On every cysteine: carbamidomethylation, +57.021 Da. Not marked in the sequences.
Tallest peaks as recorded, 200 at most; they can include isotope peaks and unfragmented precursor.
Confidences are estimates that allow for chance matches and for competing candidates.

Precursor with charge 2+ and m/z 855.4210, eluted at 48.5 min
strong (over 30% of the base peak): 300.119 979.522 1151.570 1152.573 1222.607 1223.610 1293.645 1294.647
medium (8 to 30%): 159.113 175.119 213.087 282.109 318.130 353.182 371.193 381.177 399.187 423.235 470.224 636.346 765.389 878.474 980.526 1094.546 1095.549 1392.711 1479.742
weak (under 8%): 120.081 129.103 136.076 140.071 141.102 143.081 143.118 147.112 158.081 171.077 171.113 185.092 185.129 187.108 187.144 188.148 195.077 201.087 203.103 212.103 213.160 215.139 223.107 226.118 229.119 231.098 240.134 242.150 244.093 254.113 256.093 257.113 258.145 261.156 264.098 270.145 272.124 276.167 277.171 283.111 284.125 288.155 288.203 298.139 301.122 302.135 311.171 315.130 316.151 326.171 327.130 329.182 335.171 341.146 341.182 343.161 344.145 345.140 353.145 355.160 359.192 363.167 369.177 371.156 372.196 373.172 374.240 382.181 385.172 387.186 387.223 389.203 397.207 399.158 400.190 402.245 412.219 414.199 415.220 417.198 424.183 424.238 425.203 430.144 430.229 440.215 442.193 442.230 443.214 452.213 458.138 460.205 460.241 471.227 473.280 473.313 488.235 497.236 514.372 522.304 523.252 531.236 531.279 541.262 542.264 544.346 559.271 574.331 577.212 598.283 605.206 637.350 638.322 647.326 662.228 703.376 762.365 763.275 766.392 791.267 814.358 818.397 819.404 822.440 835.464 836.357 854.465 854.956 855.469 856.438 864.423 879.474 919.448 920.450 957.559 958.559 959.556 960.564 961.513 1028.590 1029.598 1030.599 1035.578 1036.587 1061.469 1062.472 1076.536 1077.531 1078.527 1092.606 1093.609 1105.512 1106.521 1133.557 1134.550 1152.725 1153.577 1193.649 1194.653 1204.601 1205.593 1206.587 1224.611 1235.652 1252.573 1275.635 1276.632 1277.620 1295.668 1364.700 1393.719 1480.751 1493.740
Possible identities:
  ETSVAAGDTLENVFTR, confident, 99%
Modified residues: none; Formula: C72H116N20O28; Calculated mass: 1708.8268 Da; Precursor mass error: +0.4 ppm; Share of listed intensity explained: 75%; Bonds covered: 14 of 15; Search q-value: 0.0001; From protein: Slr1272 protein (slr1272, P74184); Species: Synechocystis sp.; Precursor neutral mass: 1708.827 Da
Fragment matches: 120.081 immonium F, 143.081 int(AA), 143.118 int(VA-CO), 159.113 int(SV-CO), 171.113 int(VA), 175.119 y(1), 187.108 int(SV), 187.144 int(TL-CO), 188.148 int(TL-CO) 13C, 203.103 a(2), 213.087 b(2)-H2O, 215.139 int(TL), 231.098 b(2), 240.134 int(SVA-H2O), 242.150 int(VAA), 244.093 int(EN), 258.145 int(SVA), 270.145 int(TSV-H2O), 276.167 y(2), 277.171 y(2) 13C, 288.155 int(TSV), 300.119 b(3)-H2O, 301.122 b(3)-H2O 13C, 315.130 int(AAGD), 318.130 b(3), 329.182 int(SVAA), 343.161 int(ENV), 345.140 int(AGDT), 359.192 int(TSVA), 387.186 int(GDTL), 389.203 a(4), 399.187 b(4)-H2O, 400.190 b(4)-H2O 13C, 417.198 b(4), 423.235 y(3), 424.238 y(3) 13C, 460.241 a(5), 470.224 b(5)-H2O, 471.227 b(5)-H2O 13C, 488.235 b(5), 522.304 y(4), 531.279 a(6), 541.262 b(6)-H2O, 542.264 b(6)-H2O 13C, 559.271 b(6), 598.283 b(7)-H2O, 636.346 y(5), 637.350 y(5) 13C, 638.322 y(12)-H2O^2+, 647.326 y(12)^2+, 765.389 y(6), 766.392 y(6) 13C, 814.358 b(9)-H2O, 878.474 y(7), 879.474 y(7) 13C, 961.513 y(8)-H2O, 979.522 y(8), 980.526 y(8) 13C, 1076.536 y(9)-H2O, 1077.531 y(9)-NH3, 1094.546 y(9), 1095.549 y(9) 13C, 1133.557 y(10)-H2O, 1151.570 y(10), 1152.573 y(10) 13C, 1153.577 y(10) 13C2, 1204.601 y(11)-H2O, 1222.607 y(11), 1223.610 y(11) 13C, 1224.611 y(11) 13C2, 1275.635 y(12)-H2O, 1276.632 y(12)-H2O 13C, 1293.645 y(12), 1294.647 y(12) 13C, 1392.711 y(13), 1393.719 y(13) 13C, 1479.742 y(14), 1480.751 y(14) 13C

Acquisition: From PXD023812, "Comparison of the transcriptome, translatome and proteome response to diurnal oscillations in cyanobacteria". Species: Synechocystis sp. PCC 6803 substr. GT-I. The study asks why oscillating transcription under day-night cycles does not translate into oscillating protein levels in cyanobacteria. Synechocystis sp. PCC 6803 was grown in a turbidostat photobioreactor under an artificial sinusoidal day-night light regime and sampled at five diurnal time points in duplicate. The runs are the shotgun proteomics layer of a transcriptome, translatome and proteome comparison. Sample details: strain: PCC 6803 substrain GT-I; material: cells; medium: BG-11; setting: turbidostat photobioreactor, artificial day-night light regime, 7% CO2. The enzyme used for digestion was trypsin. Run on Q Exactive HF, fragmented with HCD.